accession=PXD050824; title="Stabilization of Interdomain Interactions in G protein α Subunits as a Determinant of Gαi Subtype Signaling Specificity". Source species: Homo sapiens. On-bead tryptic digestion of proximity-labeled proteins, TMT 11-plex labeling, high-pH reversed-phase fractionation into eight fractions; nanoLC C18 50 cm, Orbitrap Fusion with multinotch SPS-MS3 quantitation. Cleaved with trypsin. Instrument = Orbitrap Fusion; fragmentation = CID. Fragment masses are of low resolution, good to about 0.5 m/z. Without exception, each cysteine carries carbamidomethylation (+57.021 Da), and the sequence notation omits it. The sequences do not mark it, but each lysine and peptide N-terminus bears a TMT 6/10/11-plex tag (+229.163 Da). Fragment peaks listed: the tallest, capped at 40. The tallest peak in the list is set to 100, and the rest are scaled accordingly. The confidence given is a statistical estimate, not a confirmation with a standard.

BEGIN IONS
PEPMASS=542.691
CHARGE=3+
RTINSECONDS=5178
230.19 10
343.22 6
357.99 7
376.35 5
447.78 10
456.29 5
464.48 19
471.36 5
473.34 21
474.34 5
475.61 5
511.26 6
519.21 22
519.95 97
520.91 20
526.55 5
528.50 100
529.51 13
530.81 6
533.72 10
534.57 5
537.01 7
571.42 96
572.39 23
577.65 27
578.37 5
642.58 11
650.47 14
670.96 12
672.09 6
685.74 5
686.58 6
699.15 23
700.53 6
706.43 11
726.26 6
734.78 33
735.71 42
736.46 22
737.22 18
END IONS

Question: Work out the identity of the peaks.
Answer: 343.22 b(1); 376.35 y(1); 464.48 y(4)++; 473.34 y(2); 474.34 y(2) 13C; 528.50 y(5)++; 571.42 b(3); 572.39 b(3) 13C; 577.65 b(6)++; 642.58 y(7)++

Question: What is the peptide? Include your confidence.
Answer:
1) LLDQPKPK 99%

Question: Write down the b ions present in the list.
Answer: b1, b3 and b6.

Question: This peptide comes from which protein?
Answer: FERM, ARHGEF and pleckstrin domain-containing protein 2 (FARP2, O94887), residues 322 to 329.

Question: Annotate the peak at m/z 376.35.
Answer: The identity of the m/z 376.35 peak is y(1): the last residue (K), charge 1+.